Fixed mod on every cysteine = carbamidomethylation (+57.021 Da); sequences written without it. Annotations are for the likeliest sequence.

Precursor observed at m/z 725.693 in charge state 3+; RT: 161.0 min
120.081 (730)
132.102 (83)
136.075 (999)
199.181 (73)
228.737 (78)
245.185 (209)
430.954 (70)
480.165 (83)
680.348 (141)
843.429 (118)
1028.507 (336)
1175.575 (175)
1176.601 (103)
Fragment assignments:
- imm F, 120.08
- y(1), 132.10
- imm Y, 136.08
- y(2), 245.19
- b(7), 680.35
- b(8), 843.43
- b(10), 1028.51
- b(11), 1175.58
Suggested sequence: VPVDPATYGQFYGGDSYIIL, probability 90%
PTMs: none
Chemical formula: C103H147N21O31
Explained intensity: 87%
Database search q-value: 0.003
Residues whose order the peaks leave open: V1-T7, G9-Q10, Y12-I18

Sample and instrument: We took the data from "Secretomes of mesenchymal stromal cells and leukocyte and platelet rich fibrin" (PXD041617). The biological material was derived from Homo sapiens. Experimental condition: material: L-PRF conditioned medium; extract: conditioned medium, 3 kDa ultrafiltration. The proteins had been digested by trypsin. Precursors were fragmented using HCD; instrument: LTQ Orbitrap Elite.